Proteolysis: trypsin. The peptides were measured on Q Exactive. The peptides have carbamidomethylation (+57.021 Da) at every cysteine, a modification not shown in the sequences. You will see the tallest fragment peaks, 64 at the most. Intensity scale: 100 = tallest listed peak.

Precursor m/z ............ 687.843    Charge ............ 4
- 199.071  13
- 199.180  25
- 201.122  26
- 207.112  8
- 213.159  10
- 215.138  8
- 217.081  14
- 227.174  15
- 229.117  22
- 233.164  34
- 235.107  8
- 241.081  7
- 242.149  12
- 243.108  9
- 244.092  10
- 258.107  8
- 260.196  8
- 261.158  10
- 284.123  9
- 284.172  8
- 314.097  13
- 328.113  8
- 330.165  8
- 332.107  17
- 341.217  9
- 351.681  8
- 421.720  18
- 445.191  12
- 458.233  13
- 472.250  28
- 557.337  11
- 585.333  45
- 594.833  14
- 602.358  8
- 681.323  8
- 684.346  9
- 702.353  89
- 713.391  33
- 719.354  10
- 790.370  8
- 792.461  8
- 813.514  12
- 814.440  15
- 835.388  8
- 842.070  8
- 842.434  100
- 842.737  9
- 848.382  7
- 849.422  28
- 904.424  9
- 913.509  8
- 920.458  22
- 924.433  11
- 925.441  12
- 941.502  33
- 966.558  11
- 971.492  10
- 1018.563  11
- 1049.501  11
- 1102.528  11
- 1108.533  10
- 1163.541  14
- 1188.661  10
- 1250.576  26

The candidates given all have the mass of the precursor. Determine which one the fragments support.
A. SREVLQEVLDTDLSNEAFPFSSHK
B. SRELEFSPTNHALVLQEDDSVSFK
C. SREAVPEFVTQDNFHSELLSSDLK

Option A, SREVLQEVLDTDLSNEAFPFSSHK. Matched b and y ion counts: 17 for A, 1 for B and 1 for C.

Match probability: 99%
Annotation:
284.17	y(2)
458.23	y(4)
702.35	y(6)
351.68	y(6)++
849.42	y(7)
920.46	y(8)
1049.50	y(9)
1163.54	y(10)
1250.58	y(11)
790.37	y(14)++
904.42	y(16)++
472.25	b(4)
585.33	b(5)
713.39	b(6)
842.43	b(7)
421.72	b(7)++
941.50	b(8)
684.35	y(6)-H2O
557.34	a(5)
814.44	a(7)
913.51	a(8)
199.07	internal-DT-H2O
201.12	internal-LS
207.11	internal-FS-CO
213.16	internal-VL
217.08	internal-DT
229.12	internal-EV
235.11	internal-FS
242.15	internal-LQ
244.09	internal-NE
258.11	internal-QE
314.10	internal-DTD-H2O
330.17	internal-LDT
332.11	internal-DTD
341.22	internal-VLQ
445.19	internal-LDTD